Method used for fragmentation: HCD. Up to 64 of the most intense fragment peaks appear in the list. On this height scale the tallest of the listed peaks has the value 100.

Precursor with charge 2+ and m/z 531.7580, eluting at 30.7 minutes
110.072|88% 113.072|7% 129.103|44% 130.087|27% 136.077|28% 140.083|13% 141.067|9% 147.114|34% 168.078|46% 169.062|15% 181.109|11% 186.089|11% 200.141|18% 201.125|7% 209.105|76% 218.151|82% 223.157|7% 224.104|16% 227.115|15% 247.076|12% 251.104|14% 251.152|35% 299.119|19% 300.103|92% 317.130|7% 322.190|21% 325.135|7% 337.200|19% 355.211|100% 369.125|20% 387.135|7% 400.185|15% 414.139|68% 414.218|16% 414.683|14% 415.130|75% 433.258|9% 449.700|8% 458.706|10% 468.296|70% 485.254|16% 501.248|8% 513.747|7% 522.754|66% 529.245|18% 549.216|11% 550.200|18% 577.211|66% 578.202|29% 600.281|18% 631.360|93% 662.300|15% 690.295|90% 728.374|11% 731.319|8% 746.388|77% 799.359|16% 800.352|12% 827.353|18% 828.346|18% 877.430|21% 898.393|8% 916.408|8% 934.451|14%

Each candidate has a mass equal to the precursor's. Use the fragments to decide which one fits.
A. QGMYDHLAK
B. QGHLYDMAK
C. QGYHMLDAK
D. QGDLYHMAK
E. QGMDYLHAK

Selected: E, QGMDYLHAK. Number of matched b and y ions: 10 for A, 7 for B, 7 for C, 7 for D and 12 for E.

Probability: 99%
Ions assigned:
- 110.07: imm(H)
- 129.10: y1-H2O
- 130.09: y1-NH3
- 136.08: imm(Y)
- 147.11: y1
- 168.08: b2-H2O
- 169.06: b2-NH3
- 181.11: HA-CO internal
- 186.09: b2
- 200.14: y2-H2O
- 201.13: y2-NH3
- 209.11: HA internal
- 218.15: y2
- 223.16: LH-CO internal
- 247.08: MD internal
- 251.15: LH internal
- 299.12: b3-H2O
- 300.10: b3-NH3
- 317.13: b3
- 322.19: LHA internal
- 337.20: y3-H2O
- 355.21: y3
- 414.22: YLH internal
- 415.13: b4-NH3
- 449.70: b8-H2O^2+
- 458.71: b8^2+
- 468.30: y4
- 485.25: YLHA internal
- 522.75: precursor-H2O^2+
- 529.25: DYLH internal
- 577.21: b5-H2O
- 631.36: y5
- 690.30: b6-H2O
- 728.37: y6-H2O
- 746.39: y6
- 827.35: b7-H2O
- 828.35: b7-NH3
- 877.43: y7
- 898.39: b8-H2O
- 916.41: b8
- 934.45: y8